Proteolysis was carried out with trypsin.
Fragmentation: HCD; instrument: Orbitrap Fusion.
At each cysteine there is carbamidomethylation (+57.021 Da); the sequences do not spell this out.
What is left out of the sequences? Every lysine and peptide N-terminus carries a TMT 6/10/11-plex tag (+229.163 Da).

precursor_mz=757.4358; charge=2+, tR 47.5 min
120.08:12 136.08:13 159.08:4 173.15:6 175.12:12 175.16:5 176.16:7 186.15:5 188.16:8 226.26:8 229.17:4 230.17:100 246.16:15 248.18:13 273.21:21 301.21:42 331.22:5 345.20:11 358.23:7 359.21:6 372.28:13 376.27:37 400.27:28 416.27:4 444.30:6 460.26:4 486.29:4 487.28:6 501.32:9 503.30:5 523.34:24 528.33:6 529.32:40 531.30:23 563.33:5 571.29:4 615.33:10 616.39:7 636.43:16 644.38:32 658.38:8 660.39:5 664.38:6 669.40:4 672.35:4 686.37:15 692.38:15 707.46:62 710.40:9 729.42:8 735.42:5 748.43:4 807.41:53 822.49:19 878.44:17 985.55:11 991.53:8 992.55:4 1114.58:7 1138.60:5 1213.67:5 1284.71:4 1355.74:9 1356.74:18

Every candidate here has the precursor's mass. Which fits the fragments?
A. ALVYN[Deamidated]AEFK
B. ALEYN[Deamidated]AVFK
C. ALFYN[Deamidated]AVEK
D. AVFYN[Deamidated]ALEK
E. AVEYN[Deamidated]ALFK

Option E.

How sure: 0.99
Peaks accounted for:
230.17,tag ion
707.46,y4
807.41,b5
301.21,b1
529.32,b3
376.27,y1
400.27,b2
523.34,y2
273.21,a1
822.49,y5
878.44,b6
636.43,y3
692.38,b4
372.28,a2
136.08,imm. Y
120.08,imm. F
985.55,y6
501.32,a3
991.53,b7
664.38,a4
1213.67,y8
1138.60,b8
748.43,parent-H2O^2+